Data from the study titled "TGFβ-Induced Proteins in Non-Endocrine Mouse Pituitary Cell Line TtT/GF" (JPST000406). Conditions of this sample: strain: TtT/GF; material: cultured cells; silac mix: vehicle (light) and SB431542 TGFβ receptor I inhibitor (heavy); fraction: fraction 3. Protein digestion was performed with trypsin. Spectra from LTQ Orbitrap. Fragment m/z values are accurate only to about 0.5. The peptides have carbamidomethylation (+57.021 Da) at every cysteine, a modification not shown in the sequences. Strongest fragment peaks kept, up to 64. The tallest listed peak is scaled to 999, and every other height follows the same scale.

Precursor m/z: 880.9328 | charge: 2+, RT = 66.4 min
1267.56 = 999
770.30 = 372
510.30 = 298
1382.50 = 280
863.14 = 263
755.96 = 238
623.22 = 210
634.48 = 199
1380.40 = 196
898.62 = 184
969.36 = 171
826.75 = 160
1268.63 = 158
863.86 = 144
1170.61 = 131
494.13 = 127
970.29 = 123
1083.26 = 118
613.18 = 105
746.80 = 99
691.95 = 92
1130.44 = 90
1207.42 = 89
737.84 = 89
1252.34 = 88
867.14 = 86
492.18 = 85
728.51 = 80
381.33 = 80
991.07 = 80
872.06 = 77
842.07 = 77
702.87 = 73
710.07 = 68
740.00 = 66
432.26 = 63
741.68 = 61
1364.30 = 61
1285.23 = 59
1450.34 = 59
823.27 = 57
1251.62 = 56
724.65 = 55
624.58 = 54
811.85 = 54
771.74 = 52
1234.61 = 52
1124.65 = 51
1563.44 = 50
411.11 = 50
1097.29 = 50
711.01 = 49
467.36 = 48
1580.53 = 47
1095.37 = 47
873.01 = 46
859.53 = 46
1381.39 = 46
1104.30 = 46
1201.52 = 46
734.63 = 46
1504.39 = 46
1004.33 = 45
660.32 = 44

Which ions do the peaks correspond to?
m/z 381.33: y3
m/z 492.18: y4-H2O
m/z 494.13: b4
m/z 510.30: y4
m/z 623.22: y5
m/z 634.48: y11++
m/z 691.95: y12++
m/z 746.80: y13-H2O++
m/z 755.96: y13++
m/z 770.30: y6
m/z 863.14: b8
m/z 969.36: y8
m/z 970.29: y8 13C
m/z 991.07: b9
m/z 1083.26: y9
m/z 1170.61: y10
m/z 1251.62: b11
m/z 1267.56: y11
m/z 1268.63: y11 13C
m/z 1380.40: b12
m/z 1381.39: b12 13C
m/z 1382.50: y12
m/z 1450.34: b13-NH3
m/z 1563.44: b14-NH3
m/z 1580.53: b14

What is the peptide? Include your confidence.
1. SYQDPSNAQFLESIR[Label:13C(6)] - confident

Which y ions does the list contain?
y3, y4, y5, y6, y8, y9, y10, y11, y12 and y13.

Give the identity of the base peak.
The ion observed at m/z 1267.56 is y11. It represents the last 11 residues (PSNAQFLESIR), charge 1+.